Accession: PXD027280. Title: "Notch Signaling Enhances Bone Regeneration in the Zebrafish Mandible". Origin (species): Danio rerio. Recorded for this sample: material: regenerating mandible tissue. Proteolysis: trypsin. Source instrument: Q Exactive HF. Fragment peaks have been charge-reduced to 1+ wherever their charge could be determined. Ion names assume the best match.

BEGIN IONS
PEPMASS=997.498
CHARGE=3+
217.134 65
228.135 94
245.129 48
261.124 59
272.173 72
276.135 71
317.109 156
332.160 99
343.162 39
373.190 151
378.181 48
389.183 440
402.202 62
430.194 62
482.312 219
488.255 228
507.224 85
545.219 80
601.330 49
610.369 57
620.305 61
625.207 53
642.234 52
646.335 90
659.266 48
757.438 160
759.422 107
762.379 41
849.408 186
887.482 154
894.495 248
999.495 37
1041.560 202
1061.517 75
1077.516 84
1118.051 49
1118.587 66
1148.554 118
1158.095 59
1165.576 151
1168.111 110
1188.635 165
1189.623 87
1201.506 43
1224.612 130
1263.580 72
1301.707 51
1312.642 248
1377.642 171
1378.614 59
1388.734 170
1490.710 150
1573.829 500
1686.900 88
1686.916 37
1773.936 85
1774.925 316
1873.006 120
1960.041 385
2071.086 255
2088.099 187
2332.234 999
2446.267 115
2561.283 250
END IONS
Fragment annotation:
ion	m/z
y2	272.17
y4	482.31
y5	610.37
y6	757.44
y7	894.50
y8	1041.56
y9	1188.64
y10	1301.71
y11	1388.73
y13	1573.83
y14	1686.92
y15	1773.94
y15^2	887.48
y16	1873.01
y17	1960.04
y18	2088.10
y20	2332.23
y21	2446.27
y22	2561.28
b3	317.11
b4	430.19
b5	545.22
b6	659.27
y18-17	2071.09
y20-17^2	1158.10
b6-17	642.23
a4	402.20
int. PF-28	217.13
int. NL	228.14
int. PF	245.13
int. FQ	276.14
int. DNL	343.16
int. PFQ	373.19
Putative IDs:
1. SDNLDNPFQSVSLGQSLFFHFQPLPR (99%)
Intensity explained: 60%; Cleavages seen: 19 of 25; Protein match: BOS complex subunit NOMO1 (nomo, X1WEJ6); Precursor neutral mass: 2989.472 Da; Residues the ladder does not order: S1-N3, P7-F8, G14-Q15, P23-L24, P25-R26